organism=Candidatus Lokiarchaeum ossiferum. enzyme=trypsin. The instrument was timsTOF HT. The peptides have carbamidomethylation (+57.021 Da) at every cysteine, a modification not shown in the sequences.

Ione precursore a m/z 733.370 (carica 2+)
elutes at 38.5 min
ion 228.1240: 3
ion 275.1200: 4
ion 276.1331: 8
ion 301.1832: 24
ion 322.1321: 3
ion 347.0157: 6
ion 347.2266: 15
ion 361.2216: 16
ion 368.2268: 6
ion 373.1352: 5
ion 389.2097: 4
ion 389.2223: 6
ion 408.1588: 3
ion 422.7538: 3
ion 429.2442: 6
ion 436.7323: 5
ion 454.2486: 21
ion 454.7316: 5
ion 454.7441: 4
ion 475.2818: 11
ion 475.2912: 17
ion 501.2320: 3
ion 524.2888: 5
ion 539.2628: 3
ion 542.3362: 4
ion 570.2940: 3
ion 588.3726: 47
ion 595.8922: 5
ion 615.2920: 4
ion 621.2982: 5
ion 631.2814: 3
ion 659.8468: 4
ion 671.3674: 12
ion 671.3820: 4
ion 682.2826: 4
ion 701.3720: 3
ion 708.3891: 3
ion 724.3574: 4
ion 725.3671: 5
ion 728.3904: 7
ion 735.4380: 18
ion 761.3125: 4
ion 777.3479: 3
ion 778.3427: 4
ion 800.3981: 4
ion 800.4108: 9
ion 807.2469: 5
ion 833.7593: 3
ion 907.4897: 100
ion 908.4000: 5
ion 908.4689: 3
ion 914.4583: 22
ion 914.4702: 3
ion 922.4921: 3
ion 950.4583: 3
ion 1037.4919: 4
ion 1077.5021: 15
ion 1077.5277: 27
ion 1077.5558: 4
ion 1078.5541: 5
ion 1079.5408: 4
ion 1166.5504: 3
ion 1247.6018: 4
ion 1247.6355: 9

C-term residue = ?
Lysine (K)

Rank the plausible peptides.
FAGIYNEEIQPGK, 0.99

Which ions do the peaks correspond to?
mz,ion
1077.53,y(9)
301.18,y(3)
914.46,y(8)
361.22,a(4)
671.37,y(6)
800.41,y(7)
1247.64,y(11)
276.13,b(3)
429.24,y(4)
389.22,b(4)
373.14,int NEE
1037.49,b(9)
724.36,precursor-H2O(2+)
659.85,y(12)(2+)
542.34,y(5)
778.34,b(7)-NH3
539.26,y(9)(2+)
777.35,b(7)-H2O

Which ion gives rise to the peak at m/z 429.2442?
m/z 429.2442 = y(4); the last 4 residues (QPGK), charge 1+.